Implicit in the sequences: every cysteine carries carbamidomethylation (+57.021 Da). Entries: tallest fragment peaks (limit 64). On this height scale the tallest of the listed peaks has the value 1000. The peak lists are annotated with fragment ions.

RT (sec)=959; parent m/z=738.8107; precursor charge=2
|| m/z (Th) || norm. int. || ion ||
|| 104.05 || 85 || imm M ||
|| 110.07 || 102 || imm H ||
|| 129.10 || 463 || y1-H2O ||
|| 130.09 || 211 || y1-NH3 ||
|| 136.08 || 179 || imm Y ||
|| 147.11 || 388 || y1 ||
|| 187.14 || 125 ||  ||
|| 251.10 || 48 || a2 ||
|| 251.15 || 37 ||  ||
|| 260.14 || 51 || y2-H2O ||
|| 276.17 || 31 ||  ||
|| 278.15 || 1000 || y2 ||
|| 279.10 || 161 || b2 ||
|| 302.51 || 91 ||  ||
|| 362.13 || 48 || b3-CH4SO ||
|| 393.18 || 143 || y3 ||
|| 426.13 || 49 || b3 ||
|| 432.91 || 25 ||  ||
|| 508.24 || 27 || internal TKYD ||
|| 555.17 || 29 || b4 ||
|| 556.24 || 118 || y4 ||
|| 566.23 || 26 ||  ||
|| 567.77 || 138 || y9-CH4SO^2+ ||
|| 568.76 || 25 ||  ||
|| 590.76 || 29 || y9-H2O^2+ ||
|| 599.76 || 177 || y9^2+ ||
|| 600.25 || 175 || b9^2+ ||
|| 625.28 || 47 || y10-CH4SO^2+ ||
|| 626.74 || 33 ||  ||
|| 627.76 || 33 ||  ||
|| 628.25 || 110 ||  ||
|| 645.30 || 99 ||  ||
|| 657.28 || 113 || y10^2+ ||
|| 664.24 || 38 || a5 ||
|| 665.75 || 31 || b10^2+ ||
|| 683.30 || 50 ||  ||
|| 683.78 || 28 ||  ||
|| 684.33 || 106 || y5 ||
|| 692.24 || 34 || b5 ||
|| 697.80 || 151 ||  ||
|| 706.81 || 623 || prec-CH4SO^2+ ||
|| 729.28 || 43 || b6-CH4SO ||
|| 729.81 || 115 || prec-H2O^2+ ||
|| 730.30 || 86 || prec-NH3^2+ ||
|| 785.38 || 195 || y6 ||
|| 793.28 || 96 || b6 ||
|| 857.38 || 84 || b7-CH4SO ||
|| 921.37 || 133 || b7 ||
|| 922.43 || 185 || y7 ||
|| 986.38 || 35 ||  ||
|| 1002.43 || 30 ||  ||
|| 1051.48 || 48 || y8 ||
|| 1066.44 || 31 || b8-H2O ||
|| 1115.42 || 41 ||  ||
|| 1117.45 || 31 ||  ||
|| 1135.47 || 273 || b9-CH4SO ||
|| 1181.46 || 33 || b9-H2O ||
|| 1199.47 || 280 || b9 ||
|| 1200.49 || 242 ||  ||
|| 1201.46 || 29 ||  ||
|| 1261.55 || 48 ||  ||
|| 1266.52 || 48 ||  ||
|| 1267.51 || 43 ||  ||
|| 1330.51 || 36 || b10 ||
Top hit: YDM(ox)EHTKYDMK
Match confidence: 99%
Modified residues: oxidation on M3
Formula: C63H93N15O22S2
Precursor mass error: +0.5 ppm
Backbone bonds with an ion: 10 of 10
Protein: Uncharacterized protein (A0A7M7TCF4)
Protein positions: 25-35
Protein's organism: Nasonia vitripennis
Order not fixed by the main ion series: none

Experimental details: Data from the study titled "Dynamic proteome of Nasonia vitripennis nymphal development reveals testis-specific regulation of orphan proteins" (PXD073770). The sample comes from Nasonia vitripennis. Digested with trypsin. Run on Q Exactive HF.